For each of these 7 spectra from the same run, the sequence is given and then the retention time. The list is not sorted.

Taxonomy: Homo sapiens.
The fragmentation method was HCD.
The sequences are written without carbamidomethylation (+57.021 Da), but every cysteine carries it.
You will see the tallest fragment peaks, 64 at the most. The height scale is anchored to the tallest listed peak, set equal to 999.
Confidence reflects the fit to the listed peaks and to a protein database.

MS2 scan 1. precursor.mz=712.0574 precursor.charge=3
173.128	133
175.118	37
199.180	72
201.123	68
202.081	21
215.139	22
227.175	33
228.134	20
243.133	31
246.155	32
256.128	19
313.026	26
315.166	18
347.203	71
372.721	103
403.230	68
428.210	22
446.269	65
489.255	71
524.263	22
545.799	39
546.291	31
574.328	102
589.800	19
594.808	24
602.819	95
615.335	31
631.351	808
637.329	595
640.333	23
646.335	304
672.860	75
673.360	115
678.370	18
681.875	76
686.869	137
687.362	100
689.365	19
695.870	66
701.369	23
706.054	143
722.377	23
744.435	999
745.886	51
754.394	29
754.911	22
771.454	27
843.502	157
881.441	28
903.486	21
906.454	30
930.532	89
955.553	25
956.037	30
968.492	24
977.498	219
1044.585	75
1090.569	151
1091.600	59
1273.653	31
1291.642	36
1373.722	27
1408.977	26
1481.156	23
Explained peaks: y1 at 175.118, y2 at 246.155, y3 at 347.203, y4 at 446.269, y5 at 574.328, y6 at 631.351, y7 at 744.435, y7++ at 372.721, y8 at 843.502, y9 at 930.532, y10 at 1044.585, b2 at 227.175, b8 at 906.454, b9 at 977.498, b9++ at 489.255, b10++ at 545.799, b11++ at 602.819, b12 at 1291.642, b12++ at 646.335, b13++ at 695.870, b12-H2O at 1273.653, b12-H2O++ at 637.329, b13-H2O++ at 686.869, b13-NH3++ at 687.362, a2 at 199.180, prec-H2O+++ at 706.054, int. VT-CO at 173.128, int. VT at 201.123, int. NS at 202.081, int. LE-CO at 215.139, int. LN at 228.134, int. LE at 243.133, int. LNS at 315.166
Candidate: LLEVHENAALNSVIGQVTAR [0.99]
RT: 53.3 min

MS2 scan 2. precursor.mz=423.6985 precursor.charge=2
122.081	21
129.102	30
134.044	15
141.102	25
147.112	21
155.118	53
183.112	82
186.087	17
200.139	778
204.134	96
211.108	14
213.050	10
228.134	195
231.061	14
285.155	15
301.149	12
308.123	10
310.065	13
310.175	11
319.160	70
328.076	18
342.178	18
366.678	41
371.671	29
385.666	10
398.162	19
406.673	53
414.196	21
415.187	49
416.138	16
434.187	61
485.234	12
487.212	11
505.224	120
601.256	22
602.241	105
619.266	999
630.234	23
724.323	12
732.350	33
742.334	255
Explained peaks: y1 at 147.112, y2 at 204.134, y3 at 319.160, y4 at 434.187, y5 at 505.224, y6 at 619.266, y7 at 732.350, y7++ at 366.678, b2 at 228.134, b3 at 342.178, y1-H2O at 129.102, y3-H2O at 301.149, y5-H2O at 487.212, y6-H2O at 601.256, y6-NH3 at 602.241, b2-NH3 at 211.108, a2 at 200.139, prec-NH3++ at 415.187, int. NA at 186.087, int. DD at 231.061, int. INAD at 414.196, int. NADD at 416.138
Candidate: NINADDGK [0.99]
RT: 22.1 min

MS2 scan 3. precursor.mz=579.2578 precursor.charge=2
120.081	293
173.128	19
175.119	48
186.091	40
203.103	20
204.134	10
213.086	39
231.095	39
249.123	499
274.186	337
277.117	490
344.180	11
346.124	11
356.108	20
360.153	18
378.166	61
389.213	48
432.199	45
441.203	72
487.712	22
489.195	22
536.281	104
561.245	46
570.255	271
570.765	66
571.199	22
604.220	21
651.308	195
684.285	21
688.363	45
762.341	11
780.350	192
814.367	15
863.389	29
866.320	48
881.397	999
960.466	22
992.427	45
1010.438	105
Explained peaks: y1 at 175.119, y2 at 274.186, y3 at 389.213, y4 at 536.281, y5 at 651.308, y6 at 780.350, y7 at 881.397, y7++ at 441.203, y8 at 1010.438, b2 at 277.117, b3 at 378.166, y6-H2O at 762.341, y7-H2O at 863.389, y7-H2O++ at 432.199, y8-H2O at 992.427, b3-H2O at 360.153, b4-H2O at 489.195, b5-H2O at 604.220, b7-H2O at 866.320, a2 at 249.123, prec-H2O++ at 570.255, int. ET-CO at 203.103, int. ET-H2O at 213.086, int. ET at 231.095, int. TED at 346.124, imm F at 120.081
Candidate: FETEDFDVR [0.99]
RT: 39.3 min

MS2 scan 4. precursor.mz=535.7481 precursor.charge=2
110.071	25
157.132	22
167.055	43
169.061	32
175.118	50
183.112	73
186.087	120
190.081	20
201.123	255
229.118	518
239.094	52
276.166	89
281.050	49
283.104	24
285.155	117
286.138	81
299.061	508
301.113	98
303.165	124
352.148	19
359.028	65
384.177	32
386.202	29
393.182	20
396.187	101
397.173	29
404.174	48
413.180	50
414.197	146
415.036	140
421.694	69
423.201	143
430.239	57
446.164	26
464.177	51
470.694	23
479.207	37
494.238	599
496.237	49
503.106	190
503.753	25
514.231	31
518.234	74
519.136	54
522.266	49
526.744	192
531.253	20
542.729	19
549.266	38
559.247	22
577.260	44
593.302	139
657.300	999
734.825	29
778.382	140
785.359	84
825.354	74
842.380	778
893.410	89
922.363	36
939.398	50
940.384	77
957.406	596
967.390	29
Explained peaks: y1 at 175.118, y2 at 276.166, y3 at 423.201, y4 at 494.238, y5 at 657.300, y6 at 785.359, y6++ at 393.182, y7 at 842.380, y7++ at 421.694, y8 at 957.406, y8++ at 479.207, b2 at 229.118, b3 at 286.138, b4 at 414.197, b5 at 577.260, y4-CH4SO at 430.239, y5-CH4SO at 593.302, y6-H2O++ at 384.177, y7-CH4SO at 778.382, y7-NH3 at 825.354, y7-NH3++ at 413.180, y8-CH4SO at 893.410, y8-H2O at 939.398, y8-NH3 at 940.384, y8-NH3++ at 470.694, b4-H2O at 396.187, b4-NH3 at 397.173, b5-H2O at 559.247, a2 at 201.123, a4 at 386.202, a5 at 549.266, prec-CH4SO++ at 503.753, prec-H2O++ at 526.744, int. GQ at 186.087, int. DGQ at 301.113, int. DGQY at 464.177
Candidate: IDGQYAM[+15.9949]TR [0.99]
RT: 22.9 min

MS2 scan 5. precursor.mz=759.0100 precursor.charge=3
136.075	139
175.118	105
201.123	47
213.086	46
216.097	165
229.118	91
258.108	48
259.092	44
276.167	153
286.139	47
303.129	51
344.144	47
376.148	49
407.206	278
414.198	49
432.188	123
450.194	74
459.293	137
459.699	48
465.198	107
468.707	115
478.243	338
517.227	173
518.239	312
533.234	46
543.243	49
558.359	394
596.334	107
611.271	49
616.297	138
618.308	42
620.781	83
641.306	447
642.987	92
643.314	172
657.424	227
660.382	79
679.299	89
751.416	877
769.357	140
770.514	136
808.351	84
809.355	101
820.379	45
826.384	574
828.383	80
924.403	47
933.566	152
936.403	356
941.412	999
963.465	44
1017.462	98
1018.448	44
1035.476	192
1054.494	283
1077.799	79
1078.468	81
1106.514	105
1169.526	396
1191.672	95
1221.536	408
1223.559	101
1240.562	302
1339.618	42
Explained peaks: y1 at 175.118, y2 at 276.167, y3 at 407.206, y4 at 478.243, y5 at 641.306, y6 at 769.357, y7 at 826.384, y8 at 941.412, y9 at 1054.494, y10 at 1169.526, y11 at 1240.562, y11++ at 620.781, y12 at 1339.618, b2 at 216.097, b3 at 303.129, b4 at 450.194, b6 at 679.299, b7 at 808.351, b8 at 936.403, b9 at 1035.476, b10 at 1106.514, b11 at 1221.536, y7-NH3 at 809.355, b4-H2O at 432.188, b5-H2O at 533.234, b9-H2O at 1017.462, b9-NH3 at 1018.448, int. DI-CO at 201.123, int. DI at 229.118, int. QE at 258.108, int. VAD at 286.139, int. DID at 344.144, int. QVAD at 414.198, imm Y at 136.075
Candidate: SQSFTQEQVADIDGQYAMTR [0.99]
RT: 44.3 min

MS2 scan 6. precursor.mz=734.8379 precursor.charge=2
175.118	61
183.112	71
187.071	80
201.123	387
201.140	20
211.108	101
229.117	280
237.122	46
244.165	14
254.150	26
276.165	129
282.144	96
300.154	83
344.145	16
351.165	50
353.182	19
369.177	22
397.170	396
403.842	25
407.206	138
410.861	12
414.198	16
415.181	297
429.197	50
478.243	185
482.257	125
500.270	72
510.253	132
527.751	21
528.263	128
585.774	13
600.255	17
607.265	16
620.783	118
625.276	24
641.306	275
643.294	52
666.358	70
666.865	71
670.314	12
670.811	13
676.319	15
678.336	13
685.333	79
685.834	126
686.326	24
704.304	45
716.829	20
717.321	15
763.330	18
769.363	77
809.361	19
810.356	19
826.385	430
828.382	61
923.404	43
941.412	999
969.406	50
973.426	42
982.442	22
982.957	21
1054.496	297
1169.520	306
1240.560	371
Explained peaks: y1 at 175.118, y2 at 276.165, y3 at 407.206, y4 at 478.243, y5 at 641.306, y6 at 769.363, y7 at 826.385, y8 at 941.412, y9 at 1054.496, y9++ at 527.751, y10 at 1169.520, y11 at 1240.560, y11++ at 620.783, y12++ at 670.314, b2 at 229.117, b3 at 300.154, b4 at 415.181, b5 at 528.263, b6 at 643.294, y7-NH3 at 809.361, y8-H2O at 923.404, b2-H2O at 211.108, b3-H2O at 282.144, b4-H2O at 397.170, b5-H2O at 510.253, b6-H2O at 625.276, b8-H2O at 810.356, b9-H2O at 973.426, a2 at 201.123, a5 at 500.270, int. AD at 187.071, int. DID at 344.145, int. IDGQ at 414.198, y12++ 13C at 670.811
Candidate: Q[+0.9840]VADIDGQYAMTR [0.99]
RT: 36.0 min

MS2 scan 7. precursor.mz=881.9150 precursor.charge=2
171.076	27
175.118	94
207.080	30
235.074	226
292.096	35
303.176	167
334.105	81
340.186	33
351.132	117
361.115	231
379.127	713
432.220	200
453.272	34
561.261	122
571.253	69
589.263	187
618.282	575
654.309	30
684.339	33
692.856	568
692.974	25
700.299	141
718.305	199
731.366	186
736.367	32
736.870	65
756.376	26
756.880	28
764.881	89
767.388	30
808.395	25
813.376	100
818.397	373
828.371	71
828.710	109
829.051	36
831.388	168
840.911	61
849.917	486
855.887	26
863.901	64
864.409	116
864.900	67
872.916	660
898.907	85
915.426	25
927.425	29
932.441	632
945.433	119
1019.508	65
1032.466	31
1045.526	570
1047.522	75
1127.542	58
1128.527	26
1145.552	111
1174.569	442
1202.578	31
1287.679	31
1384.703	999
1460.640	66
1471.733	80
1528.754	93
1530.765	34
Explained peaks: y1 at 175.118, y2 at 303.176, y3 at 432.220, y4 at 561.261, y5 at 618.282, y6 at 731.366, y7 at 818.397, y8 at 932.441, y9 at 1045.526, y10 at 1174.569, y12 at 1384.703, y12++ at 692.856, y13 at 1471.733, y13++ at 736.367, y14 at 1528.754, y14++ at 764.881, y15++ at 808.395, b2 at 235.074, b3 at 292.096, b4 at 379.127, b6 at 589.263, b7 at 718.305, b8 at 831.388, b9 at 945.433, b10 at 1032.466, b11 at 1145.552, b12 at 1202.578, b14 at 1460.640, y12-NH3++ at 684.339, b2-CH4SO at 171.076, b4-H2O at 361.115, b6-H2O at 571.253, b7-CH4SO at 654.309, b7-H2O at 700.299, b8-CH4SO at 767.388, b8-H2O at 813.376, b9-H2O at 927.425, b11-H2O at 1127.542, b11-NH3 at 1128.527, a2 at 207.080, a4 at 351.132, prec-CH4SO++ at 849.917, prec-H2O++ at 872.916, int. PLE at 340.186, int. PLEL at 453.272
Candidate: M[+15.9949]SGSPLELNSLGEEQR [0.99]
RT: 42.0 min